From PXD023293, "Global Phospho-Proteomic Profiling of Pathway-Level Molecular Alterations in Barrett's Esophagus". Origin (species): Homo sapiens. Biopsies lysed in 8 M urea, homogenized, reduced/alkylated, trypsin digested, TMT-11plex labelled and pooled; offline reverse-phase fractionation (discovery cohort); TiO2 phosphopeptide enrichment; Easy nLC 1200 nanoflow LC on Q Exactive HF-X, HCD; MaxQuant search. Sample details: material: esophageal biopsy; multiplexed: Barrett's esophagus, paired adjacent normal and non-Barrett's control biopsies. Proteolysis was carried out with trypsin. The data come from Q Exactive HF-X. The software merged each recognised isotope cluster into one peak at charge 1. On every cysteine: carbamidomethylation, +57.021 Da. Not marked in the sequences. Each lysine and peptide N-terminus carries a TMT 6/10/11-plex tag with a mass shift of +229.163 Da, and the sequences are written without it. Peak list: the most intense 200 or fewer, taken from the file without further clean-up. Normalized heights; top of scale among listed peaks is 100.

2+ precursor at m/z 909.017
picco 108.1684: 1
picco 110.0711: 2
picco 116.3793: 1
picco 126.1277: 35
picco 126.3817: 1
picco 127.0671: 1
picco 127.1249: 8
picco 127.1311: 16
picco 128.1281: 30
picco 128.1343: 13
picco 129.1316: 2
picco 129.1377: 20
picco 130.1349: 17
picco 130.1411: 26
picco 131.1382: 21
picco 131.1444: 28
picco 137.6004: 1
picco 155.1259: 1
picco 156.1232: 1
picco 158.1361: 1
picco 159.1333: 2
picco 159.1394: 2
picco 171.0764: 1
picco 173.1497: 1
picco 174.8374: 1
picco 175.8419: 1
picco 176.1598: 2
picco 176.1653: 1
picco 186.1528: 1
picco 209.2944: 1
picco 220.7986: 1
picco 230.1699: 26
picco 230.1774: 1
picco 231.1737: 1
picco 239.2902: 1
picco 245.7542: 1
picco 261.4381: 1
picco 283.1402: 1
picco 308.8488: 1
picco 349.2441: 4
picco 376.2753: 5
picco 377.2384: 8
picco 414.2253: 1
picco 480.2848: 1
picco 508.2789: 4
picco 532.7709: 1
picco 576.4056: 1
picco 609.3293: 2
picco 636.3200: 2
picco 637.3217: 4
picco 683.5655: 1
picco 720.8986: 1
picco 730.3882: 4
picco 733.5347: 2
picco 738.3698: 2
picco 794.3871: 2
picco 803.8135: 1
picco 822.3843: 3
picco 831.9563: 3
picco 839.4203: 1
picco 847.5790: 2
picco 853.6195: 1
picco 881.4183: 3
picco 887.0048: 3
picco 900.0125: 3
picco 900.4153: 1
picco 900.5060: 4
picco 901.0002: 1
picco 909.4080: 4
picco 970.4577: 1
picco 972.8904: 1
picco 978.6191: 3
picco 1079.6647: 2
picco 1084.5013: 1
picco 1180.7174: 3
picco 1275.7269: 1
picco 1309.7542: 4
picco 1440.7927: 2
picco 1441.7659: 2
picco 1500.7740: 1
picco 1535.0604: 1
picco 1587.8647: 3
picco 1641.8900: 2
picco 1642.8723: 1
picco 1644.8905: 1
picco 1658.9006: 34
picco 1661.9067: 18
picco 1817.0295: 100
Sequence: FMETTMNKK
Match probability: 99%
Chemical formula: C72[13C]12H140N15[15N]3O21S2; Share of listed intensity explained: 77%
Fragment ions:
mz,ion
376.2753,y1
733.5347,y2
847.5790,y3
978.6191,y4
1079.6647,y5
1180.7174,y6
1309.7542,y7
1440.7927,y8
720.8986,y8^2
377.2384,b1
508.2789,b2
637.3217,b3
738.3698,b4
839.4203,b5
970.4577,b6
1084.5013,b7
1441.7659,b8
349.2441,a1
480.2848,a2
609.3293,a3
900.0125,prec-H2O^2
900.5060,prec-NH3^2
1817.0295,prec
230.1699,whole tag
126.1277,reporter
127.1249,reporter
127.1311,reporter
128.1281,reporter
128.1343,reporter
129.1316,reporter
129.1377,reporter
130.1349,reporter
130.1411,reporter
131.1382,reporter
131.1444,reporter
231.1737,whole tag M+1
901.0002,prec-NH3^2 M+1